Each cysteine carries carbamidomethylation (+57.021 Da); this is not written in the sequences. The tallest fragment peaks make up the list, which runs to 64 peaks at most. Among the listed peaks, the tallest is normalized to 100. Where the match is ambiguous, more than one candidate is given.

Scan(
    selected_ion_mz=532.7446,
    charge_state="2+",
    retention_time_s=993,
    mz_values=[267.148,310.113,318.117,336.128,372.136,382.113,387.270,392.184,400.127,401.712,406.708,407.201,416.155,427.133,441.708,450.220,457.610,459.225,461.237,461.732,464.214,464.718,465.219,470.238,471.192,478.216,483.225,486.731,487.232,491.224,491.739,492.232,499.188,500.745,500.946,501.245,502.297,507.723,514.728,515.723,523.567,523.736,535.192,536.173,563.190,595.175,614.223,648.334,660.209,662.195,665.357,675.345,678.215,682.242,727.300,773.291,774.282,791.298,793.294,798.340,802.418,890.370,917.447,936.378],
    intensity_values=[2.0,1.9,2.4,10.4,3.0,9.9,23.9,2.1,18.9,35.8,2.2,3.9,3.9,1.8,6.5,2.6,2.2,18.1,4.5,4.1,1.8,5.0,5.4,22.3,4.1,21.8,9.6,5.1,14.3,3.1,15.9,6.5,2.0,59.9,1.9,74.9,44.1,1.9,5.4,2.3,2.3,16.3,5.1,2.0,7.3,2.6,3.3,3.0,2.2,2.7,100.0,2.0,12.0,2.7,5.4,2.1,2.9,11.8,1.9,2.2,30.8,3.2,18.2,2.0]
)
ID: M(ox)DHYDIVR [high, 99%]
Formula: C45H69N13O15S
Calculated mass: 1063.4757 Da
Precursor mass error: -1.0 ppm
Intensity explained: 74%
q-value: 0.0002
Source protein: Minor tail protein (25, Q9B096)
Stretches of unproven order: none
Fragment annotation: 387.270: y3+ | 502.297: y4+ | 665.357: y5+ | 802.418: y6+ | 401.712: y6++ | 917.447: y7+ | 459.225: y7++ | 400.127: b3+ | 563.190: b4+ | 678.215: b5+ | 791.298: b6+ | 890.370: b7+ | 648.334: y5-NH3+ | 450.220: y7-H2O++ | 336.128: b3-CH4SO+ | 382.113: b3-H2O+ | 499.188: b4-CH4SO+ | 660.209: b5-H2O+ | 727.300: b6-CH4SO+ | 773.291: b6-H2O+ | 372.136: a3+ | 535.192: a4+ | 500.745: parent-CH4SO++ | 523.736: parent-H2O++ | 416.155: DHY internal | 501.245: parent-CH4SO++ isotope

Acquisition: The specimen is from Mycobacterium phage Bxb1. Sample conditions: material: purified phage particles; extract: SDS lysate, S-trap tryptic digest. The digest was prepared with trypsin. The peptides were measured on timsTOF Pro 2.